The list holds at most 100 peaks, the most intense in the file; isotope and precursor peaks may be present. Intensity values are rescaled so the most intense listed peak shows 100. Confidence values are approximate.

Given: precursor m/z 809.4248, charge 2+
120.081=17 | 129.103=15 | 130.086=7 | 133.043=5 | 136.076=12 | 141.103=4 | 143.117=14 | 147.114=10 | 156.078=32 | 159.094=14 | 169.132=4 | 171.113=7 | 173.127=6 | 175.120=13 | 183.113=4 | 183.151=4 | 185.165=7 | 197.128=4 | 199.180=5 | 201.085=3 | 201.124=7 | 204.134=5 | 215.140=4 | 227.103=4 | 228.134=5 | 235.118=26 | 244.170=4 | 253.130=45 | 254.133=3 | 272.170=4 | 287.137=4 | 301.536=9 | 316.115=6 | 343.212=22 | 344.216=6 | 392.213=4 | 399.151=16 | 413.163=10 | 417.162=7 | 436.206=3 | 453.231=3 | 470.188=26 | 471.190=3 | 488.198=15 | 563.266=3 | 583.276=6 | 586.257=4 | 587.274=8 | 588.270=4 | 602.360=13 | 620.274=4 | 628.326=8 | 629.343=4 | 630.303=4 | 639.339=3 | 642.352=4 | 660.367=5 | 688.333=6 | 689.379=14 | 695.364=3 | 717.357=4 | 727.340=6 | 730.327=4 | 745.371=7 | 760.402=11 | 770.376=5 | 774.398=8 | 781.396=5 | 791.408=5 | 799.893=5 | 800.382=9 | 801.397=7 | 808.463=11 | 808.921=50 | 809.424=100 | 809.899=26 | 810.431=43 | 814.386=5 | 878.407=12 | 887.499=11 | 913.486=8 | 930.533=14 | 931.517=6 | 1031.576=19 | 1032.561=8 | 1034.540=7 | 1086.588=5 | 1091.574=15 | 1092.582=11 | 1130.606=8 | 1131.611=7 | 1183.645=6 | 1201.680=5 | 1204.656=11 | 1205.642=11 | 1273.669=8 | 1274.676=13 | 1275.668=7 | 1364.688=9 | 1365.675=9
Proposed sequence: (+27.99)-TADTAVTGLASPLSTGK
Confidence: 90%
Modified residues: formylation on the N-terminus | Molecular formula: C68H116N18O27 | Theoretical neutral mass: 1616.8257 Da | Precursor mass error: +5.8 ppm | Cleavages seen: 11 of 16 | Source protein: Collagen alpha-1(XV) chain (COL15A1, P39059) | Residues: 1344-1360 | Measured neutral mass: 1616.835 Da | Order not fixed by the main ion series: T1-A2, G8-A10, P12-L13, S14-T15
What each peak is:
mz,ion
129.103,y1-H2O
130.086,y1-NH3
147.114,y1
201.085,b2
204.134,y2
316.115,b3
392.213,y4
399.151,b4-H2O
417.162,b4
470.188,b5-H2O
471.190,b5-H2O 13C
488.198,b5
587.274,b6
602.360,y6
689.379,y7
727.340,b8-H2O
809.424,p^2
913.486,y10-NH3
930.533,y10
1031.576,y11
1183.645,y13-H2O
1201.680,y13

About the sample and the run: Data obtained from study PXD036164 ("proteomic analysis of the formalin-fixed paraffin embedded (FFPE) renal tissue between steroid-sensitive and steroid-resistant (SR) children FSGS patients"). Source species: Homo sapiens. The sample: material: kidney biopsy, formalin-fixed paraffin-embedded; clinical group: focal segmental glomerulosclerosis (children). Protease for the digest: trypsin. The fragmentation method was HCD, and the measurements were made on Q Exactive HF.